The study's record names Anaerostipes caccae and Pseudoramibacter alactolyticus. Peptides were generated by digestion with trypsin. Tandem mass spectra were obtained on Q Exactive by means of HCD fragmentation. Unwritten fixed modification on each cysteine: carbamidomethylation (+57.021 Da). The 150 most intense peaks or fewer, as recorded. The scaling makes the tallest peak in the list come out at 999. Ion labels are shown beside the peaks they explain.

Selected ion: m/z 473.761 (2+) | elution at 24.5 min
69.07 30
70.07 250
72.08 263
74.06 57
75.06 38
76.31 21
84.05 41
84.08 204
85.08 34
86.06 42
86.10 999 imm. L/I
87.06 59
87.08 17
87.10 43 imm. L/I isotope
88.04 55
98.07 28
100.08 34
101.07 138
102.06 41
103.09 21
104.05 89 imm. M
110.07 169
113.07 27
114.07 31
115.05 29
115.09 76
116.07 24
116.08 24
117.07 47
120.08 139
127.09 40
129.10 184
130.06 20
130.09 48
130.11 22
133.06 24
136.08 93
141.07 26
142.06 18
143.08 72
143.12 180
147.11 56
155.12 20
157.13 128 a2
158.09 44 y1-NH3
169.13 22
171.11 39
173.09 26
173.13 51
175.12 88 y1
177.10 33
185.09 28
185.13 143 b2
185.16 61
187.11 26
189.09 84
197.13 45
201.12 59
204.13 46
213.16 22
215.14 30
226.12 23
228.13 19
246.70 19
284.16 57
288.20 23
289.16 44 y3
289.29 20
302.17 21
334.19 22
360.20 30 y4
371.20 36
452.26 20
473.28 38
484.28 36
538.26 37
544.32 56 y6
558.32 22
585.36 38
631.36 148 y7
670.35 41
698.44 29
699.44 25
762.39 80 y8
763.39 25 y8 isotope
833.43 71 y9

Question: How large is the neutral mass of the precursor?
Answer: Result 945.507 Da; calc: (m/z − 1.00728) × 2.

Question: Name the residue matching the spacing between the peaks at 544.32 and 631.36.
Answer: Delta = 87.04; match: serine (S) (residue mass 87.03).

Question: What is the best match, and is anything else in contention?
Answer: IAMSALAGGR
Confidence in the match: confident

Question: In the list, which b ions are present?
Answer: b2.

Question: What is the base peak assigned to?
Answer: m/z: 86.10 | Ion: imm. L/I | Description: the immonium ion of leucine or isoleucine

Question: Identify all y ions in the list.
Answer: y1, y3, y4, y6, y7, y8 and y9.